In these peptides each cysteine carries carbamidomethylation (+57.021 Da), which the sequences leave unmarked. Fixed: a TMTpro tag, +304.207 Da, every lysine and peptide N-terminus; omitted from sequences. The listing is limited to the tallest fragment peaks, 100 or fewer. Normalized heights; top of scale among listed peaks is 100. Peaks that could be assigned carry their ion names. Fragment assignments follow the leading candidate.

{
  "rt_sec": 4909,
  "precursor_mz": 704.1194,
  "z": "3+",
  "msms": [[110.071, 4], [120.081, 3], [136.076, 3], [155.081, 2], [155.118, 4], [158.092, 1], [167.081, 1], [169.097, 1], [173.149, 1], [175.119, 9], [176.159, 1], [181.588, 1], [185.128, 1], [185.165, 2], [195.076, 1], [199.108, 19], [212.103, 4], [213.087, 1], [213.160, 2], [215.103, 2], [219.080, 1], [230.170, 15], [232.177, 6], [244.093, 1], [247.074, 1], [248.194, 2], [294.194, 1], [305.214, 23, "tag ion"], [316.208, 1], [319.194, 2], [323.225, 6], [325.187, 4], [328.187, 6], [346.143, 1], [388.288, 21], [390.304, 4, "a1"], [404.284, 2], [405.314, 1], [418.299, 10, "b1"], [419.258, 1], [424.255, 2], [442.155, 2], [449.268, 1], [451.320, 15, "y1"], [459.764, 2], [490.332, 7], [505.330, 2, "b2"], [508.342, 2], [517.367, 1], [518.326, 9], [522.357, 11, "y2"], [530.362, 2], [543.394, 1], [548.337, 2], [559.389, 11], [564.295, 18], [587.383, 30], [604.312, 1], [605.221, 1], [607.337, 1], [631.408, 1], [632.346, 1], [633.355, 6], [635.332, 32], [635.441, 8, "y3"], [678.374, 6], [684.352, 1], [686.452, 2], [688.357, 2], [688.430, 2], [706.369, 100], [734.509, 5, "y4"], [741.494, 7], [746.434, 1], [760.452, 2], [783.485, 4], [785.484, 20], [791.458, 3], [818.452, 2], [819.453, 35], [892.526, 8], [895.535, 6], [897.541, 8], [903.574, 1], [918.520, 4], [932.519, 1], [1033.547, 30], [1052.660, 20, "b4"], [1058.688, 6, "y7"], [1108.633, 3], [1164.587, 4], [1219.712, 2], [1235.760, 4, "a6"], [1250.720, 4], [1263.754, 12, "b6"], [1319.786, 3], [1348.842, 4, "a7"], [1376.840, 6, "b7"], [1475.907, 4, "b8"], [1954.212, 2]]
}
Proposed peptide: LSKDPNIVIAK
Confidence: 99%
PTMs: only the fixed ones | Molecular formula: C78[13C]21H171N17[15N]6O25 | Error: +1.0 ppm | Share of listed intensity explained: 20% | Bonds covered: 8 of 10 | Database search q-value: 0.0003 | Organism: Mus musculus | Neutral mass: 2109.336 Da

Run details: The origin of the sample is Mus musculus. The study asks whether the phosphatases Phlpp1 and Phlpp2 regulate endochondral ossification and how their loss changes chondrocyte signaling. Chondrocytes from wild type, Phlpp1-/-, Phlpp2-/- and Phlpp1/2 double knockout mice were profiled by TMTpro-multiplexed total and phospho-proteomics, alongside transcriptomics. Conditions of this sample: material: chondrocytes; extract: total protein (unenriched); fraction: 07. Peptides were produced with trypsin as the protease. Data were collected on Orbitrap Fusion Lumos.